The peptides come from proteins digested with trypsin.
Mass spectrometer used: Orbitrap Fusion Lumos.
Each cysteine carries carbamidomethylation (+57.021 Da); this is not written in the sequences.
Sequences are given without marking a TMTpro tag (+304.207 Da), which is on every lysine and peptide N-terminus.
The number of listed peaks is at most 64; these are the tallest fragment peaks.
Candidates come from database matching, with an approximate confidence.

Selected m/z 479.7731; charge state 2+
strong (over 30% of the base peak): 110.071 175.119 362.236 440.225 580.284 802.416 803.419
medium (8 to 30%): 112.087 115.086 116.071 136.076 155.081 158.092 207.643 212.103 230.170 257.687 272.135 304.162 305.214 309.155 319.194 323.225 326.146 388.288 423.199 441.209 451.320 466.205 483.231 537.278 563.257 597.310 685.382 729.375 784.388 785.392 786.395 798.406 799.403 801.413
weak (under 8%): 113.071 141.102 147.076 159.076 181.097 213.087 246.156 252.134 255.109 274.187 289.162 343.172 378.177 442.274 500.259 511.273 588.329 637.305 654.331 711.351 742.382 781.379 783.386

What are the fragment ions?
[(175.119, "y1 +R"), (289.162, "y2 +N"), (500.259, "y5 +PGG"), (597.310, "y6 +P"), (362.236, "b1 +G"), (158.092, "y1-NH3"), (272.135, "y2-NH3"), (483.231, "y5-NH3"), (580.284, "y6-NH3"), (212.103, "internal PGG"), (252.134, "internal PPG"), (309.155, "internal PPGG"), (326.146, "internal PGGN"), (423.199, "internal PPGGN"), (112.087, "imm R-NH3"), (305.214, "tag ion")]

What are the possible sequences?
GPPGGNR (prob. 95%)

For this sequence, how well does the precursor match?
The theoretical value, m/z 479.7731, yields a relative error of 0.0 ppm.

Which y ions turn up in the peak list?
y1, y2, y5 and y6.

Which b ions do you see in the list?
b1.